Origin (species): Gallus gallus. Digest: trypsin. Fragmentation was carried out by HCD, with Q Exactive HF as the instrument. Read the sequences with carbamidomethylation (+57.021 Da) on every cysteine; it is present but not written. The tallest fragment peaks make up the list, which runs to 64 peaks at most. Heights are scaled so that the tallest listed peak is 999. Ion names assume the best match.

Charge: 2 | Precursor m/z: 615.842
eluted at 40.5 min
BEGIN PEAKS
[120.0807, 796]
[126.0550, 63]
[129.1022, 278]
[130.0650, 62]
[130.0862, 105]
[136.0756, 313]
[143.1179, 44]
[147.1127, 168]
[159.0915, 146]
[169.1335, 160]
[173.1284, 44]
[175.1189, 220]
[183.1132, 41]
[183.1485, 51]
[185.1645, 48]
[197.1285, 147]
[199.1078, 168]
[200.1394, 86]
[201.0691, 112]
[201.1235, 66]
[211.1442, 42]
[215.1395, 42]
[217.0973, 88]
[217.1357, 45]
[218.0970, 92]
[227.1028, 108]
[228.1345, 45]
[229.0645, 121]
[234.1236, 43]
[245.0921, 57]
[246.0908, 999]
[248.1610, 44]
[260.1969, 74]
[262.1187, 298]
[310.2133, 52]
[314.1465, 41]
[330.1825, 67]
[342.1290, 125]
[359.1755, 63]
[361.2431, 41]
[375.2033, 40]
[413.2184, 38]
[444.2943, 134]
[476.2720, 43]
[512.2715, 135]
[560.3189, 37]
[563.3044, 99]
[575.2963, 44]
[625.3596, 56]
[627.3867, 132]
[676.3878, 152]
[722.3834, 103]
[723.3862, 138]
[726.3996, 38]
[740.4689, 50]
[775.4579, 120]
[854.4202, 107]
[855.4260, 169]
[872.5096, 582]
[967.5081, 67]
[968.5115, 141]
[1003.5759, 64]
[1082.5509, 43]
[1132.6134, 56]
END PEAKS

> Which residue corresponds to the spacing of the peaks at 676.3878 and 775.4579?
Observed 99.0701, residue mass 99.0684, matched to valine (V).

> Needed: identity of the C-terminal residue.
K, that is, lysine.

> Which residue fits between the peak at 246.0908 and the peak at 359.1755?
The gap equals 113.0847 and corresponds to leucine or isoleucine (L/I), which has a residue mass of 113.0841.

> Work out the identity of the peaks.
y1-H2O: 129.1022
y1-NH3: 130.0862
y1: 147.1127
a2: 218.0970
b2-NH3: 229.0645
b2: 246.0908
y2: 248.1610
internal-IPV: 310.2133
y6-NH3²⁺: 330.1825
b3: 359.1755
y3: 361.2431
y4: 476.2720
internal-PVLSD: 512.2715
y5: 563.3044
internal-PVLSDL: 625.3596
y6: 676.3878
y7: 775.4579
y8: 872.5096

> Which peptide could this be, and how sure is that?
MNIPVLSDLTK
Chance of being right: 99%
Next best: none in contention

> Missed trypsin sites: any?
Missed cleavages: none.